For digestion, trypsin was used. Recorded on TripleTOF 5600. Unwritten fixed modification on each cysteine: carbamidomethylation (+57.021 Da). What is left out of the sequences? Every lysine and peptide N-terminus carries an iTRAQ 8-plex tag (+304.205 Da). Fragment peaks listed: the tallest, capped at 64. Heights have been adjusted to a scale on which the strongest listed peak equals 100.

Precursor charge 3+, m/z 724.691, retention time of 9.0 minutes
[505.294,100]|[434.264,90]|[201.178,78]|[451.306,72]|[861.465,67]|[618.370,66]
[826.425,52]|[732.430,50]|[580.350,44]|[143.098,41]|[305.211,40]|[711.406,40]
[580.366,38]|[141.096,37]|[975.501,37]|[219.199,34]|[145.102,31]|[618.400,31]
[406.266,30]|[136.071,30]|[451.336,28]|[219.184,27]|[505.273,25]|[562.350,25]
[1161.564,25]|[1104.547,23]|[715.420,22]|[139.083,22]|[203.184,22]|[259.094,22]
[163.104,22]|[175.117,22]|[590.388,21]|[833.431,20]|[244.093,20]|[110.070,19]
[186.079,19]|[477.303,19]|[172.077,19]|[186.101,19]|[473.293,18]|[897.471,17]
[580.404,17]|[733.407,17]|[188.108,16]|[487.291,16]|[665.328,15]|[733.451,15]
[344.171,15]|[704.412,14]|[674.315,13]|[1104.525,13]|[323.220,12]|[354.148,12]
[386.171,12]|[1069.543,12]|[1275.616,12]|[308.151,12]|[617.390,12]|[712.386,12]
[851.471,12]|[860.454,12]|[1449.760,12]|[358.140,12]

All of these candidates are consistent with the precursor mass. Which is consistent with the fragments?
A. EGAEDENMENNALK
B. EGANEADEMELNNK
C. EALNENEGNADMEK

Candidate C.

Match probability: 99%
Peak identities:
- 358.140: int NEN
- 406.266: a1
- 477.303: a2
- 487.291: b2-H2O
- 505.294: b2
- 562.350: y2-H2O
- 580.366: y2
- 590.388: a3
- 618.370: b3
- 711.406: y3
- 732.430: b4
- 826.425: y4
- 861.465: b5
- 897.471: y5
- 975.501: b6
- 1104.547: b7
- 1161.564: b8
- 1275.616: b9